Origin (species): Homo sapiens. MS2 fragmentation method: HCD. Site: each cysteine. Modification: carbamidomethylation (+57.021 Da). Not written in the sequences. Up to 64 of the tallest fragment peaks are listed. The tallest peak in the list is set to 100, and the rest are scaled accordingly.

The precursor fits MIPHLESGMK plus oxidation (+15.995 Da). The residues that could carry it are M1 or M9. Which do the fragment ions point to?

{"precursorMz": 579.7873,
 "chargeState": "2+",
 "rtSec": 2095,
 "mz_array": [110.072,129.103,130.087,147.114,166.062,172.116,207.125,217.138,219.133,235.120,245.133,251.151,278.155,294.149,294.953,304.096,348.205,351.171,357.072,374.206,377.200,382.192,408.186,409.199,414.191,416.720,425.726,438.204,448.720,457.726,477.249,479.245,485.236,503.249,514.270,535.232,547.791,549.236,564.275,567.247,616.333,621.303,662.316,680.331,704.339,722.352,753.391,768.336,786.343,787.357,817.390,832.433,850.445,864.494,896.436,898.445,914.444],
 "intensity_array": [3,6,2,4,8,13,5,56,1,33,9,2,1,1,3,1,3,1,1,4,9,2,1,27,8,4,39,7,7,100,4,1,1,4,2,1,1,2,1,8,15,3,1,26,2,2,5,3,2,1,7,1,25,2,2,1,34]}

The modification sits at M9, so the peptide is MIPHLESGM[Oxidation]K. It is M9, and not M1, that fits y7²⁺ at 409.199, y8²⁺ at 457.726 and y8 at 914.444.

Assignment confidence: high
Peak assignments:
  147.11 y1 +K
  294.15 y2 +M[Oxidation]
  351.17 y3 +G
  438.20 y4 +S
  567.25 y5 +E
  680.33 y6 +L
  817.39 y7 +H
  409.20 y7²⁺
  914.44 y8 +P
  457.73 y8²⁺
  514.27 y9²⁺ +I
  245.13 b2 +MI
  479.25 b4 +PH
  129.10 y1-H2O
  130.09 y1-NH3
  374.21 y4-CH4SO
  503.25 y5-CH4SO
  549.24 y5-H2O
  616.33 y6-CH4SO
  662.32 y6-H2O
  753.39 y7-CH4SO
  377.20 y7-CH4SO²⁺
  850.45 y8-CH4SO
  896.44 y8-H2O
  425.73 y8-CH4SO²⁺
  448.72 y8-H2O²⁺
  217.14 a2
  547.79 prec-CH4SO²⁺
  207.13 int(PH-CO)
  235.12 int(PH)
  251.15 int(HL)
  348.21 int(IPH)
  477.25 int(PHLE)
  621.30 int(PHLESG)
  110.07 Imm-H